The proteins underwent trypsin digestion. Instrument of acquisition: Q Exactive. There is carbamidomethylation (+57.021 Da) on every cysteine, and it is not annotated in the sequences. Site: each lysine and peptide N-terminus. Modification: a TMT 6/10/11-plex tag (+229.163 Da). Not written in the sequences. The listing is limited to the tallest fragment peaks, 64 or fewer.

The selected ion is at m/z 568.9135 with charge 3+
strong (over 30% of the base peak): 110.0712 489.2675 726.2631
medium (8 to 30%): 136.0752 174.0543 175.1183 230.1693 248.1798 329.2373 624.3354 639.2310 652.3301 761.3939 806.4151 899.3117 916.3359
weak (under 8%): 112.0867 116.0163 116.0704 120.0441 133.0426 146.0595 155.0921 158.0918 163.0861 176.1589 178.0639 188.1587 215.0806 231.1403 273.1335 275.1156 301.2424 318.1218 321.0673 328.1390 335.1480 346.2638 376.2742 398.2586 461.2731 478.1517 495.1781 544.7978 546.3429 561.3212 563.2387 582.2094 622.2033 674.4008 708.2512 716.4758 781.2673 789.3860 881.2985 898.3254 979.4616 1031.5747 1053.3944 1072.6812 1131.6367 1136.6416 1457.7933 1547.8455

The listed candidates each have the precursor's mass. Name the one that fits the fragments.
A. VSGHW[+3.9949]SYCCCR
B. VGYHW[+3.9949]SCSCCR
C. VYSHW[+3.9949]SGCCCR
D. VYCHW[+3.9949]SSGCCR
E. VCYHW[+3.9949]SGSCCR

VCYHW[+3.9949]SGSCCR, listed as E.

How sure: strong
Fragment assignments: y1 175.1183; y2 335.1480; y3 495.1781; y4 582.2094; y5 639.2310; y6 726.2631; y7 916.3359; y8 1053.3944; b1 329.2373; b2 489.2675; b3 652.3301; b4 789.3860; b5 979.4616; y1-NH3 158.0918; y2-NH3 318.1218; y3-NH3 478.1517; y5-NH3 622.2033; y6-H2O 708.2512; y7-H2O 898.3254; y7-NH3 899.3117; a1 301.2424; a2 461.2731; a3 624.3354; a4 761.3939; prec-NH3^3 563.2387; int(CC) 321.0673; int(HW[+3.9949]) 328.1390; imm(H) 110.0712; imm(R-NH3) 112.0867; imm(C(cam)) 133.0426; imm(Y) 136.0752; whole tag 230.1693